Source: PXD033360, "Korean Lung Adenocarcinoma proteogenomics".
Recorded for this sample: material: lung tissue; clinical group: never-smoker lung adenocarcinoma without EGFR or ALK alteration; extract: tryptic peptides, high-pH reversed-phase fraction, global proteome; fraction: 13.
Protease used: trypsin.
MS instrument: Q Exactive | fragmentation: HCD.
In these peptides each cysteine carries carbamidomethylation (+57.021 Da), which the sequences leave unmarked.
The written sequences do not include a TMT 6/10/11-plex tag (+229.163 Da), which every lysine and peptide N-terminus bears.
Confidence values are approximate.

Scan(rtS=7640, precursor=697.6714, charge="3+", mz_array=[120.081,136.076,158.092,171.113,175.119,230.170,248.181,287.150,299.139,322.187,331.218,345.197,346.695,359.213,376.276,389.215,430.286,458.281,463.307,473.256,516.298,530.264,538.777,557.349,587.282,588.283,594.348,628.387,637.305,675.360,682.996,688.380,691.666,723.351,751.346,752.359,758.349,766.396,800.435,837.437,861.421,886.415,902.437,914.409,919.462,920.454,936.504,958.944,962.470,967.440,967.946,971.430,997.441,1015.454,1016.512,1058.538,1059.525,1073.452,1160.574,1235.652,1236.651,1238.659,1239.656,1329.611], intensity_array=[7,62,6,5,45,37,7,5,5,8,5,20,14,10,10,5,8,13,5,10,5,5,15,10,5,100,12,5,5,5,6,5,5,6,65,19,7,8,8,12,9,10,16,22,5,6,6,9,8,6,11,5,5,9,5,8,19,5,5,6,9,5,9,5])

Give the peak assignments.
* 175.119 = y1 +R
* 389.215 = y3 +VD
* 346.695 = y5^2+ +FR
* 538.777 = y9^2+
* 752.359 = y12^2+ +YYT
* 359.213 = b1 +E
* 473.256 = b2 +N
* 588.283 = b3 +D
* 751.346 = b4 +Y
* 914.409 = b5 +Y
* 1015.454 = b6 +T
* 958.944 = b14^2+
* 158.092 = y1-NH3
* 675.360 = y5-NH3
* 861.421 = y7-NH3
* 962.470 = y8-NH3
* 1058.538 = y9-H2O
* 1059.525 = y9-NH3
* 530.264 = y9-NH3^2+
* 1160.574 = y10-NH3
* 997.441 = b6-H2O
* 331.218 = a1
* 723.351 = a4
* 886.415 = a5
* 691.666 = prec-H2O^3+
* 120.081 = imm(F)
* 136.076 = imm(Y)
* 230.170 = whole tag

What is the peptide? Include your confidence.
ENDYYTPTGEFRVDR
Estimated confidence: 99%